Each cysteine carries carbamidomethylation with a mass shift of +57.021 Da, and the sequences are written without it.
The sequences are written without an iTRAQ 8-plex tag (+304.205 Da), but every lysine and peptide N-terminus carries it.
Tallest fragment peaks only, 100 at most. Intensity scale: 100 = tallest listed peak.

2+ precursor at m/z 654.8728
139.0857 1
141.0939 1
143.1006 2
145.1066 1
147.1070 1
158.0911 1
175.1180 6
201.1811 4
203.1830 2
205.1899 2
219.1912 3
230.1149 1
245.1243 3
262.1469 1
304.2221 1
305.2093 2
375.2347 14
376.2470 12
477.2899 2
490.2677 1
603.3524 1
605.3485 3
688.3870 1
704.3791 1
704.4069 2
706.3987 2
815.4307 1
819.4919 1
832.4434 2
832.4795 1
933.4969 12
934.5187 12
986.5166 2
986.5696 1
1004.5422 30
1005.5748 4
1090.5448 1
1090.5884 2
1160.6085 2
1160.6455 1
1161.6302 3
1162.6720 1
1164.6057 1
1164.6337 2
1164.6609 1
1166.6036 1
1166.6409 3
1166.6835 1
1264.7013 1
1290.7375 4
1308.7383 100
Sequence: ATQTIDLSR [secure, 99%]
PTMs: only the fixed ones
Molecular formula: C48[13C]7H97N16[15N]O19
Error: -3.2 ppm
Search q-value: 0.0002
From protein: Leucine-rich repeat-containing N-terminal plant-type domain-containing protein (Ahy_A06g026677, A0A445CLA4)
Taxon: Arachis hypogaea
Measured neutral mass: 1307.731 Da
Peak annotations: 158.09 y1-NH3; 175.12 y1; 245.12 y2-NH3; 262.15 y2; 305.21 whole tag; 375.23 y3; 376.25 b1; 477.29 b2; 490.27 y4; 603.35 y5; 605.35 b3; 688.39 b4-H2O; 704.41 y6; 706.40 b4; 815.43 y7-NH3; 819.49 b5; 832.44 y7; 933.50 y8; 934.52 b6; 1308.74 parent

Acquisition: In terms of species, the sample is from Arachis hypogaea. Experimental condition: run type: fraction series; material: shell; extract: high-pH reversed-phase peptide fraction; itraq channels: mixed treatment conditions. Digestion was done with trypsin. Mass spectrometer: TripleTOF 5600.